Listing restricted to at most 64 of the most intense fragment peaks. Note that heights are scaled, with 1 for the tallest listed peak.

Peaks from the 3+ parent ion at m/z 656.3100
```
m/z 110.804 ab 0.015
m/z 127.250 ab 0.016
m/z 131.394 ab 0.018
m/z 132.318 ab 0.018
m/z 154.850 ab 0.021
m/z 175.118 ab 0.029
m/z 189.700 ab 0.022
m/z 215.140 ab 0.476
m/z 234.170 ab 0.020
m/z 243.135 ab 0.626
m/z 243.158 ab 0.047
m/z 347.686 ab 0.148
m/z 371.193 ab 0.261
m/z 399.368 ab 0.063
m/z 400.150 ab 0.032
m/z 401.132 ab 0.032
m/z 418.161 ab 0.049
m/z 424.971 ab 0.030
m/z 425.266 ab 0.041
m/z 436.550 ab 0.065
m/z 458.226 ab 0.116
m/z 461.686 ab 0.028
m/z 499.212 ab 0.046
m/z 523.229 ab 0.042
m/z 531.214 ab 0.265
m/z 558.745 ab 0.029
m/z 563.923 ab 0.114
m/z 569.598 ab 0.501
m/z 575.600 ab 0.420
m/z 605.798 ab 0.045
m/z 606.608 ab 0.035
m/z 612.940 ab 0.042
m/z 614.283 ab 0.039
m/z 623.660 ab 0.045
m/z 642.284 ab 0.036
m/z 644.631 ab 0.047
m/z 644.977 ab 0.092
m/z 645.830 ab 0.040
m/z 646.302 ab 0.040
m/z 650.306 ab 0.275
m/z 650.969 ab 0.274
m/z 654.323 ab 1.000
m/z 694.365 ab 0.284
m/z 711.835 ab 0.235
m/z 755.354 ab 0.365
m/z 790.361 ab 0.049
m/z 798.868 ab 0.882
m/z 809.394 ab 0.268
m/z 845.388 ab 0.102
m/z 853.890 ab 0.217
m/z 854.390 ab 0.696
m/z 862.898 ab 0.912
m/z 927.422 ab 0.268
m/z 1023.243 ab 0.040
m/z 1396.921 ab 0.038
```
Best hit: LEQSSDPSNSIDGPDHLR
How sure: very high, 99%
Other candidates: none found
Formula: C80H127N25O33; Share of listed intensity explained: 77%; Bonds covered: 11 of 17; Protein: Trafficking protein particle complex subunit 8 (TRAPPC8, Q9Y2L5); Protein positions: 302-319; Organism: Homo sapiens; Observed mass: 1965.908 Da; Residues the ladder does not order: S8-I11, G13-D15, H16-L17
Peaks accounted for:
175.118	y1
215.140	a2
243.135	b2
347.686	y6++
371.193	b3
418.161	internal QSSD
425.266	y3
458.226	b4
575.600	y16+++
605.798	y11++
614.283	internal PSNSID
650.306	prec-H2O+++
654.323	y12++
694.365	y6
711.835	y13++
755.354	y14++
790.361	y15-NH3++
798.868	y15++
809.394	y7
853.890	y16-H2O++
854.390	y16-NH3++
862.898	y16++
927.422	y17++

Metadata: Sample from Homo sapiens. Tandem mass spectra were obtained by HCD.